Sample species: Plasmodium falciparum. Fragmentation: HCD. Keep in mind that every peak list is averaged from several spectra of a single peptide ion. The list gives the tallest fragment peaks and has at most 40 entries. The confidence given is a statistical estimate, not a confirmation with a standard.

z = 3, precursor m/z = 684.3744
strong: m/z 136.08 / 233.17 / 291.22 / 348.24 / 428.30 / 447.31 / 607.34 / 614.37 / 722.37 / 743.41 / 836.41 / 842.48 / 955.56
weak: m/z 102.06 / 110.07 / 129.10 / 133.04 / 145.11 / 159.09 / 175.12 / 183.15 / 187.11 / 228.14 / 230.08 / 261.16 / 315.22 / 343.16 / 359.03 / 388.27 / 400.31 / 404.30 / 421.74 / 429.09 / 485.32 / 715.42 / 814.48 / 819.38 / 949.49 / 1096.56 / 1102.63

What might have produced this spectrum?
1. (itraq4)-GLLGEEVLFLNDC(cam)VGK(itraq4)	99%

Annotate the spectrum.
291.22,y1
348.24,y2
447.31,y3
607.34,y4
722.37,y5
836.41,y6
949.49,y7
1096.56,y8
315.22,b2
428.30,b3
485.32,b4
614.37,b5
743.41,b6
842.48,b7
955.56,b8
1102.63,b9
819.38,y6-NH3
400.31,a3
715.42,a6
814.48,a7
228.14,LN internal
230.08,ND internal
233.17,LF-CO internal
261.16,LF internal
343.16,LND internal
102.06,imm E
133.04,imm C(cam)
145.11,intact tag

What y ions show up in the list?
y1, y2, y3, y4, y5, y6, y7 and y8.